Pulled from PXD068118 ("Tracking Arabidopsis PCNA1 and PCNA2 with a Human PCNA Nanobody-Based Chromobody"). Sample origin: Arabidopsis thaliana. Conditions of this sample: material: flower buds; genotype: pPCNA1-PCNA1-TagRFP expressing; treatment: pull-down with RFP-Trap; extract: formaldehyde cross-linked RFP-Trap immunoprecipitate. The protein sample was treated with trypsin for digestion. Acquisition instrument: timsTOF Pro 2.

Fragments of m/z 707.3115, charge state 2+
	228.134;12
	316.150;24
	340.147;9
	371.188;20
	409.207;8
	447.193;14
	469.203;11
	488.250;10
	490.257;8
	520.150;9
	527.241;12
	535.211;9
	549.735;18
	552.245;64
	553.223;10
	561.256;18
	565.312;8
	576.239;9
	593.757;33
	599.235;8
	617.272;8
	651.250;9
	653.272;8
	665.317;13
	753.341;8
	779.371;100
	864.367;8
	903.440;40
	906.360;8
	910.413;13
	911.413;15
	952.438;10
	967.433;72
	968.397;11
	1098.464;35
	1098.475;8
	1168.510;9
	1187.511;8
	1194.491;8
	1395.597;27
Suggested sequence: N[Deamidated]LSMGMNLGNM[Oxidation]SK [85%]
Matched intensity: 52%
Backbone bonds with an ion: 5 of 12
Identified fragments: 779.371 = y7; 967.433 = y9; 552.245 = y5; 903.440 = y9-CH4SO; 316.150 = b3; 549.735 = y10²⁺; 911.413 = y8 M+1; 447.193 = b4; 910.413 = y8; 228.134 = NL internal; 1098.475 = y10